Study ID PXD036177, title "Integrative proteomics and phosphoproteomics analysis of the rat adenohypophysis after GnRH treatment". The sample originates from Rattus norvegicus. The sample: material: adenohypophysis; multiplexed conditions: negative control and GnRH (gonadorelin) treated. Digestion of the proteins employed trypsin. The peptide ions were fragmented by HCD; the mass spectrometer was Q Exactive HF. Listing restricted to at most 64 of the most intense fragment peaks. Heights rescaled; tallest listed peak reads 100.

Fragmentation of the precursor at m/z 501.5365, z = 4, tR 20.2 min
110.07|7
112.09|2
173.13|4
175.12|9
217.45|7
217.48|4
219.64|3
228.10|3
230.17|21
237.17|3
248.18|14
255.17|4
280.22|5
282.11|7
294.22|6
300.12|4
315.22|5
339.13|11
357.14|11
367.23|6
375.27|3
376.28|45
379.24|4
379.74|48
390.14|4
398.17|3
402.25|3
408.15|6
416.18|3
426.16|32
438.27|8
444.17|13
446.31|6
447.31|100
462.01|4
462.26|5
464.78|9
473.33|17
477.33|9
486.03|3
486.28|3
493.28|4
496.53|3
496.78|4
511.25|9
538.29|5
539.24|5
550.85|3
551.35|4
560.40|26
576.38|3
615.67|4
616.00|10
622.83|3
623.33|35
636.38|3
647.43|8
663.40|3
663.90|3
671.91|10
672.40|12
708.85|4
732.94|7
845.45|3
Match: [+229.1629]-K[+229.1629]PEDW[+15.9949]DERPK[+229.1629]
Confidence: fair, 65%
Observed mass: 2002.117 Da
Matched peaks: 376.28 is y1, 473.33 is y2, 237.17 is y2++, 315.22 is y3++, 379.74 is y4++, 538.29 is y6++, 708.85 is y9++, 294.22 is b1++, 464.78 is b4++, 623.33 is b6++, 112.09 is imm. R-NH3, 230.17 is whole tag